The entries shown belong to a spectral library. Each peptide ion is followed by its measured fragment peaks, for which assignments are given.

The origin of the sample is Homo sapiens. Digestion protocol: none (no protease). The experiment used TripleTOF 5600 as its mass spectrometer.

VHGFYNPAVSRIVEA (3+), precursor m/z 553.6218
129.104 / 0.288, 136.076 / 0.250 imm. Y, 175.123 / 0.210, 201.086 / 0.502 y2-H2O+, 237.132 / 0.403 b2+, 244.126 / 0.252, 267.075 / 0.179, 303.206 / 0.438, 303.221 / 0.483, 353.204 / 0.187
364.134 / 0.498, 382.136 / 0.188, 392.129 / 0.191, 413.223 / 0.167, 475.166 / 0.147, 505.218 / 0.226 internal-HGFY, 536.216 / 0.151, 539.318 / 0.177, 547.606 / 0.335, 574.824 / 0.259
574.842 / 0.208, 588.334 / 0.285, 588.346 / 0.448, 625.345 / 0.242, 674.352 / 0.161 y12-H2O++, 674.379 / 0.354 y6+, 674.392 / 0.161, 674.406 / 0.164, 684.419 / 0.191, 690.340 / 0.165
706.296 / 0.166, 718.310 / 0.167, 718.324 / 1.000 b6+, 718.338 / 0.306, 718.345 / 0.197, 718.355 / 0.397, 720.888 / 0.194 b13++, 751.398 / 0.282, 751.415 / 0.341, 773.423 / 0.343
773.435 / 0.285, 773.448 / 0.726 y7+, 773.465 / 0.497, 773.476 / 0.198, 773.488 / 0.171, 783.272 / 0.168, 785.417 / 0.161 b14++, 785.439 / 0.171, 822.422 / 0.174, 822.430 / 0.203
822.442 / 0.376, 822.451 / 0.291, 822.466 / 0.408, 844.490 / 0.265 y8+, 935.495 / 0.268, 1006.604 / 0.276, 1249.660 / 0.441, 1249.708 / 0.438, 1457.818 / 0.183, 1569.774 / 0.148
1640.838 / 0.497, 1657.773 / 0.411, 1657.825 / 0.684, 1657.893 / 0.812
Assignment confidence: 0.90